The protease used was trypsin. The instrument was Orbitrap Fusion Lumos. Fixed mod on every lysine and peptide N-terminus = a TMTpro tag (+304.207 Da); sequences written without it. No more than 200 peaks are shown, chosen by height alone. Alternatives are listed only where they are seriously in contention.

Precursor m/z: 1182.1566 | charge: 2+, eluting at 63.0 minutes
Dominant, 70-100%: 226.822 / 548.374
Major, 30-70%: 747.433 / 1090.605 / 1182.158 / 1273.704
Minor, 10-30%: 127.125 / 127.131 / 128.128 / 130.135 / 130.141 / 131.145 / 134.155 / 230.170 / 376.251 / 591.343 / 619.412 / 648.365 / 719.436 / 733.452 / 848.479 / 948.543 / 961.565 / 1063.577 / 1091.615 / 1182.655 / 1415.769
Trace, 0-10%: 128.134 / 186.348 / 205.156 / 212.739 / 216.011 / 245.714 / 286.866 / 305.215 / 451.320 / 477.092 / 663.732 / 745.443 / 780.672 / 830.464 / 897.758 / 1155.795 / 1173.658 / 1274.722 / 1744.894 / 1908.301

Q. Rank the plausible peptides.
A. ANTGVTLEPIN[Deamidated]SQNAPK
Estimated confidence: 99%

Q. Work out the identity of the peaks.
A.
127.125 reporter
127.131 reporter
128.128 reporter
128.134 reporter
130.135 reporter
130.141 reporter
131.145 reporter
134.155 reporter
305.215 intact tag
376.251 b1
451.320 y1
548.374 y2
591.343 b3
619.412 y3
648.365 b4
719.436 a5
733.452 y4
747.433 b5
830.464 b6-H2O
848.479 b6
948.543 y6
961.565 b7
1063.577 y7
1090.605 b8
1091.615 b8 13C
1182.158 p++
1182.655 p++ 13C
1273.704 y9
1415.769 b11
1744.894 b14

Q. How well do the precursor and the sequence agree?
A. Calculated m/z: 1182.1567; error: -0.1 ppm.

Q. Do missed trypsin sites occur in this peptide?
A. The peptide contains none.